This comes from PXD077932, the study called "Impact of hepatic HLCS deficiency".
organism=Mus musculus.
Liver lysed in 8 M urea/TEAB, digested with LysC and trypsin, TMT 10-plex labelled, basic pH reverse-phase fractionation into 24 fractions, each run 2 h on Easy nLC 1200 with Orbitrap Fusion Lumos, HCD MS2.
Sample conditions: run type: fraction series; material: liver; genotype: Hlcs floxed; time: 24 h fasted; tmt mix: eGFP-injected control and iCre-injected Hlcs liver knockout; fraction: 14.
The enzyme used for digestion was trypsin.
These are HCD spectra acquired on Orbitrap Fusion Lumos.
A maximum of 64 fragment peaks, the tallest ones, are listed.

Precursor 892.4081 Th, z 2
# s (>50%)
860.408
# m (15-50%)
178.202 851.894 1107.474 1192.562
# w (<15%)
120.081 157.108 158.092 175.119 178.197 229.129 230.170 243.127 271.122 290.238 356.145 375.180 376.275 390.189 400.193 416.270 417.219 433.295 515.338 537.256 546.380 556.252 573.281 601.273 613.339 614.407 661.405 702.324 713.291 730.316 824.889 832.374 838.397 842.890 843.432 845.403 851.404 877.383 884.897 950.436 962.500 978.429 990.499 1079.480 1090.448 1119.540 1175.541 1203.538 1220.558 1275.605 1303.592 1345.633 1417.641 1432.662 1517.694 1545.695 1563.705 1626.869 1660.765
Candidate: RMSPEEFTEIM[Oxidation]NQR
Assignment confidence: almost certain
Other possibilities: none in contention
Mods: oxidation on M11 | Calculated monoisotopic mass: 1782.8029 Da | Precursor mass error: -0.7 ppm | Intensity explained: 61% | Cleavages seen: 9 of 13 | Precursor neutral mass: 1782.802 Da | Stretches of unproven order: R1-S3, P4-E5, N12-Q13
Labelled peaks:
120.081: imm(F)
157.108: y1-H2O+
158.092: y1-NH3+
175.119: y1+
271.122: b2-NH3+
375.180: b3+
400.193: y3-NH3+
417.219: y3+
573.281: a5+
601.273: b5+
613.339: y5-CH4SO+
702.324: a6+
713.291: b6-NH3+
730.316: b6+
843.432: y7-CH4SO+
860.408: prec-CH4SO++
877.383: b7+
950.436: a8+
978.429: b8+
990.499: y8-CH4SO+
1079.480: a9+
1090.448: b9-NH3+
1107.474: b9+
1119.540: y9-CH4SO+
1192.562: a10+
1203.538: b10-NH3+
1220.558: b10+
1303.592: b11-CH4SO+
1345.633: y11-CH4SO+
1417.641: b12-CH4SO+
1432.662: y12-CH4SO+
1545.695: b13-CH4SO+
1563.705: y13-CH4SO+